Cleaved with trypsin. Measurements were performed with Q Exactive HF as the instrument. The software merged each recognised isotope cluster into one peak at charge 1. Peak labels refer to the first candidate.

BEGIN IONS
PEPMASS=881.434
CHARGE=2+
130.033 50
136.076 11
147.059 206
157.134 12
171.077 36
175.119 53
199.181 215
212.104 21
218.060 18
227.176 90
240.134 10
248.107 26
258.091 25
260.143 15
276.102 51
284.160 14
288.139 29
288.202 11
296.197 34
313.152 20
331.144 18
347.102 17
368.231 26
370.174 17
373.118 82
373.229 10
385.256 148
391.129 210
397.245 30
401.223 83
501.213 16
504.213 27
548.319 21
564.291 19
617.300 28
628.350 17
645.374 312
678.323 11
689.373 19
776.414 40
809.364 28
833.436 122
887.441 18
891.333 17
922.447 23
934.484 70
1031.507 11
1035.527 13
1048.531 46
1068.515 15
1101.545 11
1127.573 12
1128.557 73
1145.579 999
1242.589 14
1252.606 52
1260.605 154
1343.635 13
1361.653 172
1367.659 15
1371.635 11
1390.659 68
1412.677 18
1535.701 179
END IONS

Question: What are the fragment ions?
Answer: y(1) +R 175.119, y(2) +L 288.202, y(3) +P 385.256, y(4) +Y 548.319, y(5) +P 645.374, y(6) +M 776.414, y(7) +G 833.436, y(8) +T 934.484, y(9) +N 1048.531, y(10) +P 1145.579, y(11) +D 1260.605, y(12) +T 1361.653, y(13) +C[Propionamide] 1535.701, b(2) +II 227.176, b(3) +C[Propionamide] 401.223, b(5) +TD 617.300, y(3)-NH3 368.231, y(5)-NH3 628.350, y(9)-NH3 1031.507, y(10)-H2O 1127.573, y(10)-NH3 1128.557, y(10)-H2O 2+ 564.291, y(11)-H2O 1242.589, y(12)-H2O 1343.635, a(2) 199.181, a(3) 373.229, int. PN 212.104, int. C[Propionamide]T-CO 248.107, int. C[Propionamide]T-H2O 258.091, int. IC[Propionamide]-CO 260.143, int. C[Propionamide]T 276.102, int. IC[Propionamide] 288.139, int. PNT 313.152, int. PNTG 370.174, int. C[Propionamide]TD-H2O 373.118, int. C[Propionamide]TD 391.129, int. PNTGM 501.213, int. IC[Propionamide]TD 504.213, imm. Y 136.076

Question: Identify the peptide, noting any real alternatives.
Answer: IIC[Propionamide]TDPNTGMPYPLR (prob. 90%)

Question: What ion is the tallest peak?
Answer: You are looking at y(10) at m/z 1145.579, which corresponds to the last 10 residues (PNTGMPYPLR), charge 1+.

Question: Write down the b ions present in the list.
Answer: b2, b3 and b5.

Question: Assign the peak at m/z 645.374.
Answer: The identity of the m/z 645.374 peak is y(5): the last 5 residues (PYPLR), charge 1+.